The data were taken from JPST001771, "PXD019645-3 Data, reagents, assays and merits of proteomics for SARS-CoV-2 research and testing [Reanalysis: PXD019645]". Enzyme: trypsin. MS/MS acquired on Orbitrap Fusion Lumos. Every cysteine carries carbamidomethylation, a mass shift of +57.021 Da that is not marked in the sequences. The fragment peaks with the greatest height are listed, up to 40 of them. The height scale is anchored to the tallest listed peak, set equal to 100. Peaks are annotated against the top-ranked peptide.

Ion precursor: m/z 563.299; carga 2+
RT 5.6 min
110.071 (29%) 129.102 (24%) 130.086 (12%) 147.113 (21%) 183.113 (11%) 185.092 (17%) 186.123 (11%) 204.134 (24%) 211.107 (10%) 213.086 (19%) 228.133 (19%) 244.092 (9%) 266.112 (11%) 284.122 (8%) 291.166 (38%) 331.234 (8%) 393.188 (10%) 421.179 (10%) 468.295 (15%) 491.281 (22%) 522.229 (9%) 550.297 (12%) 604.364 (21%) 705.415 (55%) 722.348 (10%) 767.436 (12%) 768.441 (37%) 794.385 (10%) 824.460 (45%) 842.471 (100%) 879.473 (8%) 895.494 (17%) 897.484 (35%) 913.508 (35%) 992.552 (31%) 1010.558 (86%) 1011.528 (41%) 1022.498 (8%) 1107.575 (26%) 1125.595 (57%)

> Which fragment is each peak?
147.113 y1 +K
204.134 y2 +G
291.166 y3 +S
491.281 y5 +SI
604.364 y6 +I
705.415 y7 +T
842.471 y8 +H
913.508 y9 +A
1010.558 y10 +P
213.086 b2 +DP
284.122 b3 +A
421.179 b4 +H
522.229 b5 +T
722.348 b7 +IS
129.102 y1-H2O
130.086 y1-NH3
186.123 y2-H2O
824.460 y8-H2O
895.494 y9-H2O
992.552 y10-H2O
266.112 b3-H2O
185.092 a2
393.188 a4
110.071 H immonium

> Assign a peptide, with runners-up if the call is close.
DPAHTISISGK
Match confidence: high

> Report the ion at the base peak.
Peak m/z 842.471 -> y8: the last 8 residues (HTISISGK), charge 1+.

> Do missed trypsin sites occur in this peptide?
Zero missed sites.